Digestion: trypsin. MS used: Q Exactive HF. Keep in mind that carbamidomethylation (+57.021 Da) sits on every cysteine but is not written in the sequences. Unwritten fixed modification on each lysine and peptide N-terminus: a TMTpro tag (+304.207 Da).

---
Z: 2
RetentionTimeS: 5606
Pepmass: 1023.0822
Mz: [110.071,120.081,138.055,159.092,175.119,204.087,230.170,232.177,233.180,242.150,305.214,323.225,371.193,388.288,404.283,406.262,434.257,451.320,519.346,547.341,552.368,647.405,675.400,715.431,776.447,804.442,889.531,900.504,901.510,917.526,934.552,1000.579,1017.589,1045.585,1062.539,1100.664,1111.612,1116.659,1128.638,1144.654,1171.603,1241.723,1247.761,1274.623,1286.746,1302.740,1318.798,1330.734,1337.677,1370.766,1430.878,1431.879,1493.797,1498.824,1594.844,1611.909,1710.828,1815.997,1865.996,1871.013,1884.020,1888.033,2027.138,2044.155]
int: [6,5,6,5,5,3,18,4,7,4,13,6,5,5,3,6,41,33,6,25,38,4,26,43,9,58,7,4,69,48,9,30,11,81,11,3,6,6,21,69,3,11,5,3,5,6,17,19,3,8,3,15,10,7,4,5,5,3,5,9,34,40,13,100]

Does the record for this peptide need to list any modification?
No modifications to list.

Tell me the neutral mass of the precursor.
Neutral mass = 2 × (m/z − 1.00728) = 2044.150 Da.

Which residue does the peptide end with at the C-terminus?
Lysine (K).

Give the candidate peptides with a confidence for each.
  EIQELQVWYTK - high, 99%

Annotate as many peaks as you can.
451.320 y(1); 552.368 y(2); 715.431 y(3); 901.510 y(4); 1000.579 y(5); 1128.638 y(6); 1241.723 y(7); 1370.766 y(8); 1498.824 y(9); 1611.909 y(10); 434.257 b(1); 547.341 b(2); 675.400 b(3); 804.442 b(4); 917.526 b(5); 1045.585 b(6); 1144.654 b(7); 1330.734 b(8); 1493.797 b(9); 1594.844 b(10); 1111.612 y(6)-NH3; 900.504 b(5)-NH3; 406.262 a(1); 519.346 a(2); 647.405 a(3); 776.447 a(4); 889.531 a(5); 1017.589 a(6); 1116.659 a(7); 1302.740 a(8); 242.150 IQ internal; 371.193 IQE internal; 159.092 imm(W); 305.214 intact tag